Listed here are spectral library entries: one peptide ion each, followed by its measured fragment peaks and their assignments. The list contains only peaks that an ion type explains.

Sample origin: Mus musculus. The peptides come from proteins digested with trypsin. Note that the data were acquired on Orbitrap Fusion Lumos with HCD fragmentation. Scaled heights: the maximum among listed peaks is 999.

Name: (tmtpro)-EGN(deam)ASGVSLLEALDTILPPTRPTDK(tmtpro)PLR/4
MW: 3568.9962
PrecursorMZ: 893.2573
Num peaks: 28
175.119 194 y1
201.123 120 int SL
243.134 164 int LE
434.257 157 b1
443.251 109 int SLLE
527.984 133 y11^3+
606.303 417 b3
677.342 600 b4
764.375 382 b5
782.962 325 y11-NH3^2+
791.474 999 y11^2+
817.558 877 y4
821.396 706 b6
848.015 354 y12^2+
920.466 496 b7
955.080 960 y14^2+
989.487 622 b8-H2O
1007.495 566 b8
1012.597 959 y15^2+
1069.139 598 y16^2+
1104.658 814 y17^2+
1120.580 512 b9
1130.691 117 y7
1169.179 765 y18^2+
1225.717 476 y19^2+
1282.250 160 y20^2+
1325.780 276 y21^2+
1362.705 108 b11
Confidence: 98%

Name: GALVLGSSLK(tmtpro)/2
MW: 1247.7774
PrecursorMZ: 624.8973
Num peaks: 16
171.113 98 int LG
185.165 133 int LV-CO
213.160 80 int LV
242.150 959 b3
270.182 64 int VLG
305.215 99 cleaved tag
313.224 218 a4
341.218 337 b4
451.320 866 y1
564.405 319 y2
651.437 333 y3
738.469 285 y4
777.480 101 y5-H2O
795.492 999 y5
890.564 56 y6-H2O
908.575 519 y6
Confidence: 99%